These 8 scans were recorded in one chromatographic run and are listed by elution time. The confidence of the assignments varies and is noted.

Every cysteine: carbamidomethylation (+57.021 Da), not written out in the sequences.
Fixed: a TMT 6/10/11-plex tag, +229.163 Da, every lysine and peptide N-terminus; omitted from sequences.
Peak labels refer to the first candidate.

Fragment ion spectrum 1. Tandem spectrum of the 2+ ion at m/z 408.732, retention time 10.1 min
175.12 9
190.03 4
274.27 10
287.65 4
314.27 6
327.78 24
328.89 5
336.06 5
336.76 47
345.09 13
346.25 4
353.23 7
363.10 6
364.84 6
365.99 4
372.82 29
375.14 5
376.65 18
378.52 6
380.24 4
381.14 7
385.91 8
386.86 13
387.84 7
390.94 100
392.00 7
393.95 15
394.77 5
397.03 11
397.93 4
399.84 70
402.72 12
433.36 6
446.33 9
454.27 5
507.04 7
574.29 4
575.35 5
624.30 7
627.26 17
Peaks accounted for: no ion series assigned
Call: not identified

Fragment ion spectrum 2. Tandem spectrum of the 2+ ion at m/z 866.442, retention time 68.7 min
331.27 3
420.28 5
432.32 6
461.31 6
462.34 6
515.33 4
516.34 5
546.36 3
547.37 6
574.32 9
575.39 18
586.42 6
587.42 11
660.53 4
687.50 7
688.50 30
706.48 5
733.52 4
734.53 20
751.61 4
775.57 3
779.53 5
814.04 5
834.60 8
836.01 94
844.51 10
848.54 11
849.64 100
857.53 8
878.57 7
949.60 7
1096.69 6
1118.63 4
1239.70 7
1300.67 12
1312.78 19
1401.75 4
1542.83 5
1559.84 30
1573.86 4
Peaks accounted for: no ion series assigned
Call: not identified

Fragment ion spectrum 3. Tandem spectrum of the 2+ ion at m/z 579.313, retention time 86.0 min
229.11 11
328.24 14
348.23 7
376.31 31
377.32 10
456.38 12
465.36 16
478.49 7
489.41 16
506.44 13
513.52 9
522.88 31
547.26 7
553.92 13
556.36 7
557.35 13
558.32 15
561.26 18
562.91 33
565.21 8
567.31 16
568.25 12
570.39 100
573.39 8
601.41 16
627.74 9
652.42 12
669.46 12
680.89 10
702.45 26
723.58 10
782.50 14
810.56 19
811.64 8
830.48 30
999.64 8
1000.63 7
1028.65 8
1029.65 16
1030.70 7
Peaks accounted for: no ion series assigned
Call: no reliable match

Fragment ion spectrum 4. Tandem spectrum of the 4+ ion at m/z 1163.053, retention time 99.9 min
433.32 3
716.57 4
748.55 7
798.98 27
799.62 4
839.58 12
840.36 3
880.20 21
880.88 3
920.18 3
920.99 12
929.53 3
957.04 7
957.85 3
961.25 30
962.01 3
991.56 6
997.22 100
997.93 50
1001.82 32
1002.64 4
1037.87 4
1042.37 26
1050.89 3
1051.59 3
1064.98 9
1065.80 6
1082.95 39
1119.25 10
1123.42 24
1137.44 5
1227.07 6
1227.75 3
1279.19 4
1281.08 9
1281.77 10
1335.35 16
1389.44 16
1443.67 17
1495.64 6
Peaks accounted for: no ion series assigned
Call: no confident match

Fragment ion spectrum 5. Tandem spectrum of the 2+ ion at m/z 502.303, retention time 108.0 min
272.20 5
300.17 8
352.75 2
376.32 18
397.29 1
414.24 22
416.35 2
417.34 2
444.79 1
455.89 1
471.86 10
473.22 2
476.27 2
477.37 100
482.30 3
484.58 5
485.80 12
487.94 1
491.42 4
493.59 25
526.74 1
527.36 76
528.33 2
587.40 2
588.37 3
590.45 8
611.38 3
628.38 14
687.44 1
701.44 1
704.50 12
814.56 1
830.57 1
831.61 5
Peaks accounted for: no ion series assigned
Call: none found

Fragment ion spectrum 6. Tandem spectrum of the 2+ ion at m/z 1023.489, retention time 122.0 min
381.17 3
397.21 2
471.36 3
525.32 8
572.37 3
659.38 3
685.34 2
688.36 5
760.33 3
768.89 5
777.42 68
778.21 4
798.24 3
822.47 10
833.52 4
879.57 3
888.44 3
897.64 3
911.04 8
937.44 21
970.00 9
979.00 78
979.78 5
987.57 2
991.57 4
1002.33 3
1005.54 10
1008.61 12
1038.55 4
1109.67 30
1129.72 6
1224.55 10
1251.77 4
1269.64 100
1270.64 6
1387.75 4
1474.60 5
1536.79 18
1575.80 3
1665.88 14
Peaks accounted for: no ion series assigned
Call: unassigned

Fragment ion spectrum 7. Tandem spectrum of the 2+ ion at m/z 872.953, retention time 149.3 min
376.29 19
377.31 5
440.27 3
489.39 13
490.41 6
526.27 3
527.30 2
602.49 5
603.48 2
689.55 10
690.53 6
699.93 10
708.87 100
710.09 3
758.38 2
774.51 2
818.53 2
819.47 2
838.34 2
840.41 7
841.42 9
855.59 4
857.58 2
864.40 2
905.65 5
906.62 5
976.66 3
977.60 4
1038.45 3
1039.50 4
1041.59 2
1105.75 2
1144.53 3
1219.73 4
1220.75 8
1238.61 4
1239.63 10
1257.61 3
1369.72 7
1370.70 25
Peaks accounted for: no ion series assigned
Call: unidentified

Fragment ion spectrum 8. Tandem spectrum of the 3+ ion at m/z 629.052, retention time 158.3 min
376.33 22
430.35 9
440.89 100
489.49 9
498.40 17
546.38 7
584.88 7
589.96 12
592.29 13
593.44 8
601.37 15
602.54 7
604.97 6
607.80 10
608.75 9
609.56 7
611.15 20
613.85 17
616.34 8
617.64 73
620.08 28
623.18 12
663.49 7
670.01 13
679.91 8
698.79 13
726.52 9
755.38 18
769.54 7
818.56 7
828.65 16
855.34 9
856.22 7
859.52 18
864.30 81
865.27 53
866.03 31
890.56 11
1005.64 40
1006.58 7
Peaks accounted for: 376.33 = y1, 440.89 = y3++, 498.40 = y4++, 623.18 = p-H2O+++, 670.01 = y7++, 726.52 = y8++, 755.38 = b9++, 890.56 = b6, 1005.64 = b7, 1006.58 = b7 13C
Call: GFLTLEDFKK (70%)

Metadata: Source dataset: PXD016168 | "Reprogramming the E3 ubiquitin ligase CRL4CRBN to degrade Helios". The specimen is from Homo sapiens. The sample: run type: fraction series; strain: Jurkat; material: cells; health: T-cell acute lymphoblastic leukemia cell line; time: 4 hours; tmt channels: vehicle (DMSO) x3, ALV1 1 µM, ALV2 1 µM; fraction: 15. Protein digestion was performed with trypsin. Peptides were fragmented with CID and the spectra were recorded on Orbitrap Fusion Lumos. Fragment m/z values are accurate only to about 0.5.